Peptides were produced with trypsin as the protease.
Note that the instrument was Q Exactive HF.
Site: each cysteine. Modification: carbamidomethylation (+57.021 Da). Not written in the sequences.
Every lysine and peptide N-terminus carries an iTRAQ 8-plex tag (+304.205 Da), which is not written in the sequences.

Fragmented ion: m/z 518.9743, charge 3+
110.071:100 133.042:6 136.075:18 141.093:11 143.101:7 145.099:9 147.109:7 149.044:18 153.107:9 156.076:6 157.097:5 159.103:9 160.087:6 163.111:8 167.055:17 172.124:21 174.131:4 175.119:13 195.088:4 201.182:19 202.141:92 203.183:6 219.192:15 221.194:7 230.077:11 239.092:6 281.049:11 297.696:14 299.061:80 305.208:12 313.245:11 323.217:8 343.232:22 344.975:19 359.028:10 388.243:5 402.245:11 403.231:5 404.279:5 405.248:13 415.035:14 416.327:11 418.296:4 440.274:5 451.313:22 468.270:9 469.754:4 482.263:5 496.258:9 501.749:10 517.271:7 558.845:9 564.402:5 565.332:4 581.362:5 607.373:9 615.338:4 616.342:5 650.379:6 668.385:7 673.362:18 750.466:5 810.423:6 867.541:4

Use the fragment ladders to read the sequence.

Precursor m/z = 518.9743, charge = 3+, neutral mass = 1553.901 Da.

The y ions, taken from the C-terminus, build up from water plus a proton (19.018):
y1 451.313: +432.295 = K(+304.21)
y2 564.402: +113.089 = L/I
y ion 750.466: +186.064 = possibly W, or A + D, or E + G (order not shown)
Gap between the last y ion and the whole peptide (MH+): 804.44 = a gap of unknown composition

b series from the N-terminal end, starting value H+ (1.007):
b1 468.270: +467.263 = Y with the terminal +304.21
b2 581.362: +113.092 = L/I
b3 668.385: +87.023 = S

The complement of y 750.466 lies 137.06 from b 668.385: H

Together the steps give YLSH(186.064 Da)LK, with each open stretch written as its mass. L = Leu or Ile.

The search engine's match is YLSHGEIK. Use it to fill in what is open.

GE accounts for the 186.064 gap (calc. 186.064).
Peptide mass: 1553.903 Da (calculated).

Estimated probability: 0.98
Matched peaks: 110.07 [imm H], 136.08 [imm Y], 403.23 [b4++], 440.27 [a1], 451.31 [y1], 468.27 [b1], 496.26 [b6++], 564.40 [y2], 581.36 [b2], 650.38 [b3-H2O], 668.39 [b3], 750.47 [y4]